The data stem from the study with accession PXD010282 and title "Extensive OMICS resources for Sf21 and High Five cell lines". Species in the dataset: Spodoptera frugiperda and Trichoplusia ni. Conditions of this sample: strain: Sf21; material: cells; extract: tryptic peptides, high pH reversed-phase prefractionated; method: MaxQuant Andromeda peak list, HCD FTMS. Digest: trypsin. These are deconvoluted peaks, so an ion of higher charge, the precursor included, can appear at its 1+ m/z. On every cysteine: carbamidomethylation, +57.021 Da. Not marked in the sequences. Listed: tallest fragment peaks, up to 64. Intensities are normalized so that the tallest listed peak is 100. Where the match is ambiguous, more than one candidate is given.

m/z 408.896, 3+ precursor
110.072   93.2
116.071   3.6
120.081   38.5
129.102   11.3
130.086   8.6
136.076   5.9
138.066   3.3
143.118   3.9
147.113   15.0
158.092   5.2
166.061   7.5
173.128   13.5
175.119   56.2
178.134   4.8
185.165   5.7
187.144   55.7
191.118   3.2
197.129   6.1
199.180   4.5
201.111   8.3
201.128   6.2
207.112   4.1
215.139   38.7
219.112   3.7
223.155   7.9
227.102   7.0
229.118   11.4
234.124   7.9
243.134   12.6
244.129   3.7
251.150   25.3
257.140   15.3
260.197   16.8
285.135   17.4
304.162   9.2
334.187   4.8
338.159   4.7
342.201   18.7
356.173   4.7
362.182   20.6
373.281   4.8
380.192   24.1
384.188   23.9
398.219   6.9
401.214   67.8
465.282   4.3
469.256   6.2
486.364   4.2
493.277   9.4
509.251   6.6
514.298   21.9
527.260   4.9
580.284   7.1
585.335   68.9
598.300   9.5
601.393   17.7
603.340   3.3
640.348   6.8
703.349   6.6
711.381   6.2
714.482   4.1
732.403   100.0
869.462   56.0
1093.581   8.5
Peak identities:
* 110.072 = Imm-H
* 120.081 = Imm-F
* 158.092 = y1-NH3
* 175.119 = y1
* 191.118 = internal-FA-CO
* 201.111 = y3++
* 215.139 = a2
* 219.112 = internal-FA
* 223.155 = internal-LH-CO
* 227.102 = internal-PE
* 243.134 = b2
* 251.150 = internal-LH
* 257.140 = internal-HF-CO
* 285.135 = internal-HF
* 304.162 = y2
* 356.173 = internal-HFA
* 362.182 = internal-ELH-H2O
* 380.192 = internal-ELH
* 384.188 = y3-NH3
* 398.219 = internal-LHF
* 401.214 = y3
* 465.282 = a4
* 469.256 = internal-LHFA
* 493.277 = b4
* 514.298 = y4
* 527.260 = internal-ELHF
* 585.335 = y5
* 640.348 = b5
* 711.381 = b6
* 732.403 = y6
* 869.462 = y7
* 1093.581 = y9-H2O
Sequences that fit:
#1 IELHFALPER (confident, 99%)
Molecular formula: C57H89N15O15 | Matched intensity: 73% | Backbone bonds with an ion: 8 of 9 | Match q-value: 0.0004 | Stretches of unproven order: I1-E2